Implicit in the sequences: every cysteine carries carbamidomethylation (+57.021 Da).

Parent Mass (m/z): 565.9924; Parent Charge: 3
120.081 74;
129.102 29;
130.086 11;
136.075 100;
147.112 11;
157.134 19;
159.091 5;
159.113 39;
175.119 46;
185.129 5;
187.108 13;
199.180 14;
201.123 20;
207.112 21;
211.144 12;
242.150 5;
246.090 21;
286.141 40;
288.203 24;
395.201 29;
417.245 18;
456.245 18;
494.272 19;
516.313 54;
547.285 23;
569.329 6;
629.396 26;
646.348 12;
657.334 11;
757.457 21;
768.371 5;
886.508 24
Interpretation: IDGLVALQEQLVELR (prob. 0.99)
Elemental formula: C75H130N20O24 | Intensity explained: 36% | Backbone bonds with an ion: 9 of 14 | Source protein: Transcriptional regulator, MerR family (PP_5140, Q88CP0) | Organism: Pseudomonas putida | Observed mass: 1694.955 Da
Annotation:
- y1, 175.119
- a2, 201.123
- b3, 286.141
- y2, 288.203
- y3, 417.245
- y4, 516.313
- b6, 569.329
- y5, 629.396
- y6, 757.457
- y7, 886.508

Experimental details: In terms of species, the sample is from Pseudomonas putida KT2440. The sample: strain: PaW85 (KT2440 isogenic); material: whole cells; genotype: rluA deletion; medium: M9 glucose + casamino acids; time: mid-log phase. Digestion of the proteins employed trypsin. The mass spectrometer used for acquisition was LTQ Orbitrap XL.